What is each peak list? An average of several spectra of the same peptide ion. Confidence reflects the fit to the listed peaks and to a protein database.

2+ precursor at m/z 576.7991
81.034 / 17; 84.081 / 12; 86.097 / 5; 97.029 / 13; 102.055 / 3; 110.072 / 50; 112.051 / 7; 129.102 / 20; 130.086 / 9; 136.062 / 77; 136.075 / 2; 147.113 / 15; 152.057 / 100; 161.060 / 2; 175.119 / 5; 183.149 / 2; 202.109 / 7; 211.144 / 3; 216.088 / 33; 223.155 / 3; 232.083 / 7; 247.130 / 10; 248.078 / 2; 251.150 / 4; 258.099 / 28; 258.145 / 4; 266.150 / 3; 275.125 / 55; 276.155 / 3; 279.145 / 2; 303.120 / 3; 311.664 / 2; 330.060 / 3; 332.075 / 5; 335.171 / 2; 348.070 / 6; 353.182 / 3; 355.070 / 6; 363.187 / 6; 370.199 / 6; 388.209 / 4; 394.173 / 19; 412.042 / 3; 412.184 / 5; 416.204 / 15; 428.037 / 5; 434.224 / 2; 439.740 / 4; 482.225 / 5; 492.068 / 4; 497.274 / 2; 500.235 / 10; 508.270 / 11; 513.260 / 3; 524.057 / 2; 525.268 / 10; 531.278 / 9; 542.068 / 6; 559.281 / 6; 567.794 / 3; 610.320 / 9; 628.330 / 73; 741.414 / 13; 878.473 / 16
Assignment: HHHLPPASEK, probability 99%
Modified residues: none
Theoretical neutral mass: 1151.5836 Da
Share of listed intensity explained: 51%
Bond coverage: 9 of 9
Order not shown by the fragments: none
Matched peaks:
81.034 / 17 (?); 84.081 / 12 (immonium K-NH3); 86.097 / 5 (immonium L/I); 97.029 / 13 (?); 102.055 / 3 (immonium E); 110.072 / 50 (immonium H); 112.051 / 7 (?); 129.102 / 20 (y1-H2O); 130.086 / 9 (y1-NH3); 136.062 / 77 (?); 136.075 / 2 (?); 147.113 / 15 (y1); 152.057 / 100 (?); 161.060 / 2 (?); 175.119 / 5 (?); 183.149 / 2 (internal LP-CO); 202.109 / 7 (?); 211.144 / 3 (internal LP); 216.088 / 33 (?); 223.155 / 3 (internal HL-CO); 232.083 / 7 (?); 247.130 / 10 (a2); 248.078 / 2 (?); 251.150 / 4 (internal HL); 258.099 / 28 (?); 258.145 / 4 (y2-H2O); 266.150 / 3 (internal PPA); 275.125 / 55 (b2); 276.155 / 3 (y2); 279.145 / 2 (?); 303.120 / 3 (?); 311.664 / 2 (b5²⁺); 330.060 / 3 (?); 332.075 / 5 (?); 335.171 / 2 (?); 348.070 / 6 (?); 353.182 / 3 (internal PPAS); 355.070 / 6 (?); 363.187 / 6 (y3); 370.199 / 6 (?); 388.209 / 4 (internal HHL); 394.173 / 19 (b3-H2O); 412.042 / 3 (?); 412.184 / 5 (b3); 416.204 / 15 (?); 428.037 / 5 (?); 434.224 / 2 (y4); 439.740 / 4 (y8²⁺); 482.225 / 5 (internal PPASE); 492.068 / 4 (?); 497.274 / 2 (a4); 500.235 / 10 (?); 508.270 / 11 (y9²⁺); 513.260 / 3 (?); 524.057 / 2 (?); 525.268 / 10 (b4); 531.278 / 9 (y5); 542.068 / 6 (?); 559.281 / 6 (?); 567.794 / 3 (precursor-H2O²⁺); 610.320 / 9 (y6-H2O); 628.330 / 73 (y6); 741.414 / 13 (y7); 878.473 / 16 (y8)

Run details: Biological source: Escherichia coli. The peptide ions were fragmented by HCD.